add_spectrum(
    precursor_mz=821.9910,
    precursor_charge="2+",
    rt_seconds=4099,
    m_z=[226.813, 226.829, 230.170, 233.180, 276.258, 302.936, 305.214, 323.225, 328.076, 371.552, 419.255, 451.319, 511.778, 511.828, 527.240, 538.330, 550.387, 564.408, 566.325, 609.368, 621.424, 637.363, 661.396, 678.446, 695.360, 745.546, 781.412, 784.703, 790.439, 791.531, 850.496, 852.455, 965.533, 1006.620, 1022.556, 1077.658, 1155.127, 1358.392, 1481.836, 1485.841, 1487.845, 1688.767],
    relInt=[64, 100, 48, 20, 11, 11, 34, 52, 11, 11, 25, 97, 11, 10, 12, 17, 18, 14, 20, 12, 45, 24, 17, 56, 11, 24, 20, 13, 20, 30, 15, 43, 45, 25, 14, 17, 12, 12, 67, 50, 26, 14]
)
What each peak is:
- 305.214: cleaved tag
- 419.255: b1
- 451.319: y1
- 538.330: a2
- 564.408: y2
- 566.325: b2
- 609.368: a3
- 621.424: y3
- 637.363: b3
- 678.446: y4
- 781.412: b5
- 791.531: y5
- 852.455: b6
- 965.533: b7
- 1006.620: y8
- 1022.556: b8
- 1077.658: y9
Likeliest peptide: [+304.2071]-NFAGSAIGGLK[+304.2071]
Estimated confidence: high, 99%
Other contenders: none in contention
Elemental formula: C62[13C]14H125N15[15N]4O20
Precursor mass error: -1.5 ppm
Explained intensity: 45%
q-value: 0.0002
Protein: NADP-dependent alcohol dehydrogenase (adhA, Q6MPF5)
Location: 289-299
Protein's organism: Bdellovibrio bacteriovorus
Neutral mass: 1641.967 Da
Residues the ladder does not order: G4-S5

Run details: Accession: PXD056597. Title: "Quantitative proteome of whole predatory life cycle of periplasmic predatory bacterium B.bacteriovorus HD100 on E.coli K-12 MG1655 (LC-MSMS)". Organism(s): Bdellovibrio bacteriovorus HD100. Cell pellets boiled in SDS/DTT, SP3 cleanup, trypsin digestion, TMTpro 18-plex labelling with pooled reference, high-pH reversed-phase prefractionation into 9 pools, nano-LC C18 DDA on Orbitrap with HCD. Digestion of the proteins employed trypsin. Recorded on Orbitrap Fusion Lumos.